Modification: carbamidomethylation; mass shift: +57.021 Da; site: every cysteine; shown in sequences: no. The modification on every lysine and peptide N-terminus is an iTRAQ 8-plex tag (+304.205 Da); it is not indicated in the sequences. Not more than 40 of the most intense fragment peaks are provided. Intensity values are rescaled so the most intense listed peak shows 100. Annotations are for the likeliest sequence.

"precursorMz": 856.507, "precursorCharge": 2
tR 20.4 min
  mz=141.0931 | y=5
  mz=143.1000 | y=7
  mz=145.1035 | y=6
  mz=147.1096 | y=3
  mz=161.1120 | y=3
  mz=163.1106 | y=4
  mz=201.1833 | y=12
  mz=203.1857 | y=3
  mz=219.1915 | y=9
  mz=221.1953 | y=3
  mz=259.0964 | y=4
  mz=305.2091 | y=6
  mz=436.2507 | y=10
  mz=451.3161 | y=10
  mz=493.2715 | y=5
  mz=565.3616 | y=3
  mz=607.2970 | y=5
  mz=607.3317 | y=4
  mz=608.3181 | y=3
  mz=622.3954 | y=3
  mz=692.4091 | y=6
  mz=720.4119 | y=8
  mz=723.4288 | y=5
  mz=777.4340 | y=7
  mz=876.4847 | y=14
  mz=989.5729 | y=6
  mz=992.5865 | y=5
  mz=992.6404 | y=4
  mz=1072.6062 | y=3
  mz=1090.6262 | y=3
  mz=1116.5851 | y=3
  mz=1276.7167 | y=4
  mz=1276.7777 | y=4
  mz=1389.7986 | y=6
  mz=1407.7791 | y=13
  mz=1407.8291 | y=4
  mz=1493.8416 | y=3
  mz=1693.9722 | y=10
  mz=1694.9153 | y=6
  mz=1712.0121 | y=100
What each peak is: cleaved tag (305.2091), b1 (436.2507), y1 (451.3161), b2 (493.2715), y2 (565.3616), a4 (692.4091), b4 (720.4119), y4 (723.4288), b5 (777.4340), b6 (876.4847), b7 (989.5729), y7 (992.5865), b8-H2O (1072.6062), b8 (1090.6262), y10 (1276.7777)
Sequence: MGNIGVITGNK
How sure: secure, 99%
Other contenders: none
Chemical formula: C60[13C]14H130N20[15N]2O21S | Cleavages seen: 9 of 10 | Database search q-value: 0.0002 | Precursor neutral mass: 1710.999 Da

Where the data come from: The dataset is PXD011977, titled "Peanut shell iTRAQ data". Sample species: Arachis hypogaea. Sample conditions: run type: fraction series; material: shell; extract: high-pH reversed-phase peptide fraction; itraq channels: mixed treatment conditions. The protease here was trypsin. Instrument: TripleTOF 5600.